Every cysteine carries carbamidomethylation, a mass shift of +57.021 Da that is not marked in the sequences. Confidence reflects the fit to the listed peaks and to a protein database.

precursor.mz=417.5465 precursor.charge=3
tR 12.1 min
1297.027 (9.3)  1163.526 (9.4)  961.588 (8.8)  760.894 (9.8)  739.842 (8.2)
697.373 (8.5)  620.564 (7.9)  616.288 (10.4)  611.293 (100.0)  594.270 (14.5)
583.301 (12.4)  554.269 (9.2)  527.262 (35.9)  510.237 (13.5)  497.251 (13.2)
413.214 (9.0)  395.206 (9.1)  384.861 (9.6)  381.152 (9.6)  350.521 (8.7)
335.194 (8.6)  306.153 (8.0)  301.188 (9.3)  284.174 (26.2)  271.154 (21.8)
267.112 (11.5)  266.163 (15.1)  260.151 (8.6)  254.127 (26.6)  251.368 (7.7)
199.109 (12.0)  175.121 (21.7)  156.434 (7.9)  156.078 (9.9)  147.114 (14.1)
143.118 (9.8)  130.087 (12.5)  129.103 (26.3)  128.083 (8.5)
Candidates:
  NRPEGGLNEHK, probability 99%
Chemical formula: C51H83N19O18
Monoisotopic mass: 1249.6163 Da
Explained intensity: 68%
Backbone bonds with an ion: 8 of 10
Order not shown by the fragments: N1-R2, P3-E4
Peak labels:
129.103 y1-H2O
130.087 y1-NH3
147.114 y1
254.127 b2-NH3
266.163 y2-H2O
267.112 int(EH)
271.154 b2
284.174 y2
306.153 b6++
381.152 int(NEH)
395.206 y3-H2O
413.214 y3
497.251 b4
510.237 y4-NH3
527.262 y4
554.269 b5
583.301 a6
594.270 b6-NH3
611.293 b6
697.373 y6

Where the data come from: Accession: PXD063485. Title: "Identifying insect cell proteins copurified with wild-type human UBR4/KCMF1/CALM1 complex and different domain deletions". The sample under study is from Trichoplusia ni. The sample: strain: High Five cells; material: purified recombinant human UBR4/KCMF1/CALM1 complex with copurified insect proteins; extract: HisTrap affinity and size-exclusion purification. The sample was digested using trypsin. Acquisition: HCD on Orbitrap Exploris 480.